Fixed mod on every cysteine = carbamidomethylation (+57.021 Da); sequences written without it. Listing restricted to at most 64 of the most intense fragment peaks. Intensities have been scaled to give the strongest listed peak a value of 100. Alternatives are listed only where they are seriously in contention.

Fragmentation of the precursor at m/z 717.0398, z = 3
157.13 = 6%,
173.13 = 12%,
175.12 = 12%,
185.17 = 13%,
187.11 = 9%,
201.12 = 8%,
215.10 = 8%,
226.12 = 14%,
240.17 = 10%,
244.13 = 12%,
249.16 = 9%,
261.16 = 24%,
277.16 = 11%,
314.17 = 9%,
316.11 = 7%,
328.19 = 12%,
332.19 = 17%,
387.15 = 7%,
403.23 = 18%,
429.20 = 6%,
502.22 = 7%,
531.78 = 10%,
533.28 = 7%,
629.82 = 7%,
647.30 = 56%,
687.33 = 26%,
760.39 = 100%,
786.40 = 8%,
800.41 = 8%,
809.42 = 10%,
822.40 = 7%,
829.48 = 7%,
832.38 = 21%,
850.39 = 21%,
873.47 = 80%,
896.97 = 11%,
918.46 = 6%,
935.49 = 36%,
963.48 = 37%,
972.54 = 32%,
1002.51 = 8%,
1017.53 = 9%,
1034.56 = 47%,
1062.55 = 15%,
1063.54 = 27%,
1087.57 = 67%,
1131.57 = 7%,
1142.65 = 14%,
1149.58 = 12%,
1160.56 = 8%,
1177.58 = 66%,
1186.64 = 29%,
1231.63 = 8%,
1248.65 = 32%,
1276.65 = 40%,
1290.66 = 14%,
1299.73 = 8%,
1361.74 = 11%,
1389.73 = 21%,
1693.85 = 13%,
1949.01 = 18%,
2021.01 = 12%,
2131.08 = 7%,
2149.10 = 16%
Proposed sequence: KDEEGKYLVDVILDEAANK 99%
Mods: none | Calculated monoisotopic mass: 2148.0950 Da | Precursor error: +1.2 ppm | Explained intensity: 81% | Cleavages seen: 15 of 18 | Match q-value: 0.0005 | Observed mass: 2148.098 Da | Order not shown by the fragments: G5-K6, N18-K19
Marked peaks:
187.11 → int. VD-CO
215.10 → int. VD
226.12 → b2-H2O
244.13 → b2
249.16 → int. YL-CO
261.16 → y2
277.16 → int. YL
314.17 → int. VDV
316.11 → int. EEG
328.19 → int. LVD
332.19 → y3
387.15 → int. DEAA
403.23 → y4
429.20 → int. LDEA
502.22 → b4
531.78 → b9++
629.82 → b11-H2O++
647.30 → y6
687.33 → b6
760.39 → y7
800.41 → b14-H2O++
809.42 → b14++
822.40 → a7
832.38 → b7-H2O
850.39 → b7
873.47 → y8
935.49 → a8
963.48 → b8
972.54 → y9
1034.56 → a9
1062.55 → b9
1087.57 → y10
1149.58 → a10
1177.58 → b10
1186.64 → y11
1248.65 → a11
1276.65 → b11
1299.73 → y12
1361.74 → a12
1389.73 → b12
2021.01 → y18
2149.10 → parent

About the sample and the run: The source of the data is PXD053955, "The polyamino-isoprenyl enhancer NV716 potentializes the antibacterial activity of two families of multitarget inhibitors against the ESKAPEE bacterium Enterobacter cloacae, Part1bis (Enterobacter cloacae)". Sample organism: Enterobacter cloacae. The study tests whether the membrane-permeabilizing enhancer NV716 lets oxadiazolone (OX) and cyclipostin/cyclophostin (CyC) inhibitors act on Enterobacter cloacae. It identifies their protein targets by click-chemistry activity-based protein profiling. Cultures were treated with alkyne probes iBPyneOX or CyC32yne plus NV716, or DMSO plus NV716 as the control. Biotin-clicked proteins were enriched on streptavidin and compared by label-free quantification. Experimental condition: strain: ATCC 23355; material: cell lysate; extract: streptavidin enrichment of click-labelled proteins. Protein digestion was performed with trypsin. Recorded on Q Exactive Plus. Multiply charged fragments may be listed at their singly charged m/z, since the data were charge-deconvoluted.